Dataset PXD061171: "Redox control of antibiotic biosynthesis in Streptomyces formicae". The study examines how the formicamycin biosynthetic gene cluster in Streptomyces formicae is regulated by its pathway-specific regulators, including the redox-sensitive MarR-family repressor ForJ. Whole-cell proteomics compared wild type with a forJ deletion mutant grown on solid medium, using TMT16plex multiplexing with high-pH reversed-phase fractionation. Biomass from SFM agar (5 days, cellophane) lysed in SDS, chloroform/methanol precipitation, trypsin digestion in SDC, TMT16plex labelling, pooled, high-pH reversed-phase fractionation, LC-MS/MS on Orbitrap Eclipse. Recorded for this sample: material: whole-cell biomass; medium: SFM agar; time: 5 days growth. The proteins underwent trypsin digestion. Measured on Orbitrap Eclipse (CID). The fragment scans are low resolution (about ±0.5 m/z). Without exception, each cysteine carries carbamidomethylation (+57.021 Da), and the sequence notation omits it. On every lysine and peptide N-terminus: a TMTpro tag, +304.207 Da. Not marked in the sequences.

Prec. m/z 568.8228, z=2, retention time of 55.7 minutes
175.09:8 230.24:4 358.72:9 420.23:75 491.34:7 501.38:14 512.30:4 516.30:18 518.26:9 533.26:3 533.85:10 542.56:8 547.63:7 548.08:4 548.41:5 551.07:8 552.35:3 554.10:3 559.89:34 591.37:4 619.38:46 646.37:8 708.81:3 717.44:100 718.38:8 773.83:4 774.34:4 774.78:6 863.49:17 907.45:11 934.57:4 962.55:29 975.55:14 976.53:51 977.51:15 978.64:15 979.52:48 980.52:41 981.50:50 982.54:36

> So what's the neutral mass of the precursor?
The m/z less the proton mass (1.00728), all multiplied by 2, is 1135.631 Da.

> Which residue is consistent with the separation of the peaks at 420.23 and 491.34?
Spacing 71.11 -> alanine (A), residue mass 71.04.

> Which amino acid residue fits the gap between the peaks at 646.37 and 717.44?
For a gap of 71.07, the match is alanine (A), with residue mass 71.04.

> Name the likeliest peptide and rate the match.
DAGAPFVR 0.99

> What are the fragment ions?
m/z 717.44: y7
m/z 420.23: b1
m/z 619.38: b4
m/z 559.89: parent-18(2+)
m/z 962.55: b7
m/z 863.49: b6
m/z 501.38: y4-17
m/z 518.26: y4
m/z 646.37: y6
m/z 718.38: y7 isotope
m/z 175.09: y1
m/z 491.34: b2
m/z 591.37: a4
m/z 934.57: a7

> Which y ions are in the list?
y1, y4, y6 and y7.

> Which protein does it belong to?
Probable N-succinyldiaminopimelate aminotransferase DapC (KY5_4247c, A0A291QCT9), residues 367 to 374.